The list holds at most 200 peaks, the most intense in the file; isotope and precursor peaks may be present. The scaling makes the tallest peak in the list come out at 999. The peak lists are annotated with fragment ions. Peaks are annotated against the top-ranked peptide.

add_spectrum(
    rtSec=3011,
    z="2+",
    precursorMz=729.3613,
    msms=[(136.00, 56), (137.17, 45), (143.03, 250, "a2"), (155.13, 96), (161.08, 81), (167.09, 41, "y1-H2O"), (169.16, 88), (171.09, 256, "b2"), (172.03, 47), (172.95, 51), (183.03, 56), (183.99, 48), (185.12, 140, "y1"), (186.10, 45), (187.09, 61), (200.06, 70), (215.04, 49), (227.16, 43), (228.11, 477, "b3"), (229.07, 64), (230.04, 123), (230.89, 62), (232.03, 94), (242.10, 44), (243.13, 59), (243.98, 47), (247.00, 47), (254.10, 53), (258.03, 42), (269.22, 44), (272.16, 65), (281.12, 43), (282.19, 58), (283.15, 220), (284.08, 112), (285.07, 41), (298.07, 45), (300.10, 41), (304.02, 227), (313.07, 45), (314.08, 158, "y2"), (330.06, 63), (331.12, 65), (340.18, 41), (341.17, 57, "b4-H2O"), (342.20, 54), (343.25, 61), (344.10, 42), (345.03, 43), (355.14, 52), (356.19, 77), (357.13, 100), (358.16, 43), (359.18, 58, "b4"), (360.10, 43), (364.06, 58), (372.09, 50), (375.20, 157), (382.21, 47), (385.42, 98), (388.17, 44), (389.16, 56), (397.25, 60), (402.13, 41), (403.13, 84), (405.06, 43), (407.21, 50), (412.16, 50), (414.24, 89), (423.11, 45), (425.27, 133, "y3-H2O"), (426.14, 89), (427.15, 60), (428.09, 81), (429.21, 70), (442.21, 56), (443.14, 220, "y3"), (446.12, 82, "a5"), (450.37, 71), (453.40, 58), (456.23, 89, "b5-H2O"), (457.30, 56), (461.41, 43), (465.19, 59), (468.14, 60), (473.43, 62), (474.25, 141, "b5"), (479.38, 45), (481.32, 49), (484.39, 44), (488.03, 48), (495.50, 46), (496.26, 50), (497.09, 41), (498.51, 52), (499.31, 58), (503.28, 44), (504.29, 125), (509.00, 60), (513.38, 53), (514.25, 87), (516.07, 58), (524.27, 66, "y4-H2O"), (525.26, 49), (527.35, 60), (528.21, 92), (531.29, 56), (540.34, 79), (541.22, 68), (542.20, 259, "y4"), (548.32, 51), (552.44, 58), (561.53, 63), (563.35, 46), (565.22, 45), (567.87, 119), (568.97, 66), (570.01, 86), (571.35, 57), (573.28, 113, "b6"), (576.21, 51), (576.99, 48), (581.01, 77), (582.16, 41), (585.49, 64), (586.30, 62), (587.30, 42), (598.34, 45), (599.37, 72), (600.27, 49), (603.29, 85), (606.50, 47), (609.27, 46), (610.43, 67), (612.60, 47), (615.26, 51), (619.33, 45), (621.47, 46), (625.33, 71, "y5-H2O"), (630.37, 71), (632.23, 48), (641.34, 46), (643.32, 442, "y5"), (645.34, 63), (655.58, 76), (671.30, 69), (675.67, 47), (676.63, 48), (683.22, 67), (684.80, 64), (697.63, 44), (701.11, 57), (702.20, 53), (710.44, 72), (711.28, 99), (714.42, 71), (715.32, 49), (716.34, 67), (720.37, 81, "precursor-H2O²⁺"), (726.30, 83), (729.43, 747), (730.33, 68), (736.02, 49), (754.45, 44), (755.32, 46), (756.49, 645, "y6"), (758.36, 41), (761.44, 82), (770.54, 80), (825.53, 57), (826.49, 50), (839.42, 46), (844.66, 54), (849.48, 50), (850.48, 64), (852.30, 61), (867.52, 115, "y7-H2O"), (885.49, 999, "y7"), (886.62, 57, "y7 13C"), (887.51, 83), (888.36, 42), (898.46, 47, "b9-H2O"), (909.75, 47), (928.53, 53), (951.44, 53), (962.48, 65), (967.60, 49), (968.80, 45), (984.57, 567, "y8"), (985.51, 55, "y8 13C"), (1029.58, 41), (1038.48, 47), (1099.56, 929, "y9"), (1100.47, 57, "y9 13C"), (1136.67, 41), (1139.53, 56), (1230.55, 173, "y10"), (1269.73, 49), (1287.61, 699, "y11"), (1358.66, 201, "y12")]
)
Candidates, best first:
1. VAGMDVELTVEER[Label:13C(6)15N(4)] - 99%
Theoretical neutral mass: 1456.7107 Da
Cleavages seen: 12 of 12
Residues the ladder does not order: none

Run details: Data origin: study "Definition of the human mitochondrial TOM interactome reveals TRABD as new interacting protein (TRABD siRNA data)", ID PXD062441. The sample comes from Homo sapiens. Sample details: strain: HEK293 Flp-In T-REx; material: whole cell lysate; medium: SILAC DMEM high glucose with 10% dialyzed FBS; time: 72 h after siRNA transfection; silac mix: TRABD siRNA versus non-targeting siRNA. Cleavage enzyme: trypsin. Recorded with HCD fragmentation (instrument: Orbitrap Ascend). Expect fragment mass errors of up to 0.5 m/z.